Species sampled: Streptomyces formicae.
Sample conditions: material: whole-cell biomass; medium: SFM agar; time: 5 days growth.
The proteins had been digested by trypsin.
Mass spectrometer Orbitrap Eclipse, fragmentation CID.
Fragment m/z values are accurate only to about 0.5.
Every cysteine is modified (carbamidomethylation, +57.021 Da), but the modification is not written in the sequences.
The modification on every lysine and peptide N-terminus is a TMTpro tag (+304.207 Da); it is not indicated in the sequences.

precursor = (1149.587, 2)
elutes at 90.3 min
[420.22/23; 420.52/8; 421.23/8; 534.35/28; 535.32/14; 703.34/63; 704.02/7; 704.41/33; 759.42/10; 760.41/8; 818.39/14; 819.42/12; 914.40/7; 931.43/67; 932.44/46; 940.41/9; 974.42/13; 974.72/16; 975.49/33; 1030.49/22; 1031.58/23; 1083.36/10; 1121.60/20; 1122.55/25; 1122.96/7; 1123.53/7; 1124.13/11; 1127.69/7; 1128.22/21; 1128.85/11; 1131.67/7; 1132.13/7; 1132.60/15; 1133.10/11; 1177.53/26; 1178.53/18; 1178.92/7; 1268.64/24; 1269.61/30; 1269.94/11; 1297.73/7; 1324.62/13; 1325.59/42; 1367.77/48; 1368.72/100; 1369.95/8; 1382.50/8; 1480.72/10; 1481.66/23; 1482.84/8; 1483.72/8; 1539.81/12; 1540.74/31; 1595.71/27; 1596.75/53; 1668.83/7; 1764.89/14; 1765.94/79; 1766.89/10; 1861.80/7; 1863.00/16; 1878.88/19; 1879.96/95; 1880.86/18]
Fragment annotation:
- 703.34: y6
- 818.39: y7
- 974.42: y9
- 1121.60: y10
- 1268.64: y11
- 1367.77: y12
- 1539.81: y14
- 1764.89: y16
- 1878.88: y17
- 940.41: y17 2+
- 420.22: b1
- 534.35: b2
- 759.42: b4
- 931.43: b6
- 1030.49: b7
- 1177.53: b8
- 1324.62: b9
- 1480.72: b11
- 1595.71: b12
- 1861.80: y17-NH3
- 914.40: b6-NH3
- 932.44: b6 isotope
- 1178.53: b8 isotope
Potential peptides:
1) DNPQGDVFFGVDNTLLSR (confident)
Modifications: only the fixed ones | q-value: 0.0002 | Protein's organism: Streptomyces formicae | Precursor neutral mass: 2297.159 Da